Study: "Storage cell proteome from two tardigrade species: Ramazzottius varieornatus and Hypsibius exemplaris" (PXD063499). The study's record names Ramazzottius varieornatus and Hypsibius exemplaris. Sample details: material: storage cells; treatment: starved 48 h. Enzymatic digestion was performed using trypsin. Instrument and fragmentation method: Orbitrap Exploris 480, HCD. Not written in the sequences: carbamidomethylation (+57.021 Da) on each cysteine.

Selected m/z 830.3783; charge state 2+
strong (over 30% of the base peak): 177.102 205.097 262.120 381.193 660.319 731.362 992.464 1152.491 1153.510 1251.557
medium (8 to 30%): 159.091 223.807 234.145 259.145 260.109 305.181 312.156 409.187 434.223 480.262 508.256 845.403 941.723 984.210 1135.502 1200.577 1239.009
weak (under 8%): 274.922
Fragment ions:
ion	m/z
y6	660.319
y10	1152.491
b3	262.120
a2	177.102
a4	381.193
y11	1251.557
y9	992.464
y7	731.362
b2	205.097
y8	845.403
y3	305.181
b4	409.187
a5	480.262
y2	234.145
y4	434.223
b5	508.256
int. VC	260.109
Rank 1: GFGFVCFNAPEEASK 99%
Modified residues: only the fixed ones
Mass error: +1.3 ppm
Share of listed intensity explained: 80%
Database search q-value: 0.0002
From protein: Polyadenylate-binding protein (RvY_14542-1, A0A1D1VTE2)
Species: Ramazzottius varieornatus
Order taken from the database: G1-F2, P10-E11, S14-K15